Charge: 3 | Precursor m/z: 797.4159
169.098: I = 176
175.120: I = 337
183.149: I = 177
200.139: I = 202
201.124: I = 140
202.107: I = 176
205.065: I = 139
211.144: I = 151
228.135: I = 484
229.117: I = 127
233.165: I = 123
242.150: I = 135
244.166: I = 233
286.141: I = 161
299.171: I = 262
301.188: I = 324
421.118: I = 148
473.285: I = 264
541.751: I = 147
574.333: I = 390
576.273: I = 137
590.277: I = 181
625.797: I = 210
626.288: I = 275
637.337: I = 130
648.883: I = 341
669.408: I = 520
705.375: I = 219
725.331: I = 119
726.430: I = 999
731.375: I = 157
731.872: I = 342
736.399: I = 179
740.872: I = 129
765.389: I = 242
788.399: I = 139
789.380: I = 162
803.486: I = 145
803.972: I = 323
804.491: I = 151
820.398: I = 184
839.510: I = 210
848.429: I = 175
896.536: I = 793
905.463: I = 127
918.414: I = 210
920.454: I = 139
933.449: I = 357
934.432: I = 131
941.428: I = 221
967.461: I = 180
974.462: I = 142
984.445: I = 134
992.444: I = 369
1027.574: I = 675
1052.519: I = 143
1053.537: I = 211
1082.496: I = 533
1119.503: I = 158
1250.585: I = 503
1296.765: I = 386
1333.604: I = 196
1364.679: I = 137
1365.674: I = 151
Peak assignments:
y(1) +R	175.12
y(4) +NAI	473.29
y(6) +PV	669.41
y(7) +G	726.43
y(8) +I	839.51
y(9) +G	896.54
y(10) +M	1027.57
y(21)^3	731.38
b(6)	637.34
b(7) +V	736.40
b(9) +GC(pam)	967.46
b(10) +D	1082.50
b(10)^2	541.75
b(11)^2 +P	590.28
b(12) +A	1250.59
b(12)^2	625.80
y(20)-NH3^2	1052.52
internal-PA	169.10
internal-EV-CO	201.12
internal-GIG	228.14
internal-EV	229.12
internal-EVG	286.14
internal-NAI	299.17
Assignment: VVATHEVGC(pam)DPAIMGIGPVNAIR
Conf.: 75%

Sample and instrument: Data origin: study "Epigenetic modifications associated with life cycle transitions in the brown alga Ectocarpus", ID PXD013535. The sample is from Ectocarpus siliculosus. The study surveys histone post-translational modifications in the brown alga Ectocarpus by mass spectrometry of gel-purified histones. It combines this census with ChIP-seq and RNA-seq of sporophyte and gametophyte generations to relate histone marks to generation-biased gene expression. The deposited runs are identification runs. Experimental condition: strain: Ec32; material: histones from isolated nuclei; extract: acid-extracted histones, SDS-PAGE gel band, protease digest. Protease: trypsin. These are HCD spectra acquired on Q Exactive HF-X.